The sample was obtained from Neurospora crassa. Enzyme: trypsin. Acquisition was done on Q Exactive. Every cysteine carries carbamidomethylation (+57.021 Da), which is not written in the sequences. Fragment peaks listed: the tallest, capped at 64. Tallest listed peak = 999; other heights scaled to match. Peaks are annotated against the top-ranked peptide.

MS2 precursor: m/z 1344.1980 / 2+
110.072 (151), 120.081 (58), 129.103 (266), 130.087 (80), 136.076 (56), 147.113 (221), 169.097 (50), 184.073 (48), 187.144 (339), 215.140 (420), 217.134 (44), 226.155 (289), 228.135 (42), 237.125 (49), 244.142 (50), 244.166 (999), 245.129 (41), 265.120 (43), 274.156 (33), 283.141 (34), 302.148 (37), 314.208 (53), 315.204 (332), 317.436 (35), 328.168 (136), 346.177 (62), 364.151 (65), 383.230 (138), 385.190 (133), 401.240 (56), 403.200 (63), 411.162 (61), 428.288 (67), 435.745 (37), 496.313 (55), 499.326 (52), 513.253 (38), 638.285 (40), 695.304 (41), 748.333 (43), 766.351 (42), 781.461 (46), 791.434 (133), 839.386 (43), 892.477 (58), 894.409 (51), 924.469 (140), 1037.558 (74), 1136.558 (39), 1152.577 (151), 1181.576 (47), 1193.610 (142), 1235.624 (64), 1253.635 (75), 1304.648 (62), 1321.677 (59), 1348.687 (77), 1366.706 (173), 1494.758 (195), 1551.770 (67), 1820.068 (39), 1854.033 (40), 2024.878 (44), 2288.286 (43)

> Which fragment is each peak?
m/z 147.11: y1
m/z 244.17: y2
m/z 315.20: y3
m/z 428.29: y4
m/z 499.33: y5
m/z 791.43: y7
m/z 892.48: y8
m/z 1193.61: y11
m/z 1321.68: y12
m/z 215.14: b2
m/z 314.21: b3
m/z 401.24: b4
m/z 924.47: b9
m/z 1037.56: b10
m/z 1152.58: b11
m/z 1253.64: b12
m/z 1366.71: b13
m/z 1494.76: b14
m/z 129.10: y1-H2O
m/z 130.09: y1-NH3
m/z 226.16: y2-H2O
m/z 1304.65: y12-NH3
m/z 383.23: b4-H2O
m/z 496.31: b5-H2O
m/z 1235.62: b12-H2O
m/z 1348.69: b13-H2O
m/z 187.14: a2
m/z 169.10: internal-AP
m/z 217.13: internal-PF-CO
m/z 237.13: internal-TY-CO
m/z 245.13: internal-PF
m/z 265.12: internal-TY
m/z 283.14: internal-QGP
m/z 302.15: internal-GPF
m/z 328.17: internal-PFT-H2O
m/z 346.18: internal-PFT
m/z 364.15: internal-YEA
m/z 403.20: internal-GPFT
m/z 411.16: internal-GTHD
m/z 638.29: internal-PFTYE
m/z 110.07: Imm-H
m/z 120.08: Imm-F
m/z 136.08: Imm-Y

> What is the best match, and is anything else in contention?
TLVSIGTHDLDTIQGPFTYEALAPK
Confidence in the match: firm

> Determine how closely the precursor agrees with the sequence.
theoretical_mz=1344.2000; error=-1.5 ppm.

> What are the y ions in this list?
y1, y2, y3, y4, y5, y7, y8, y11 and y12.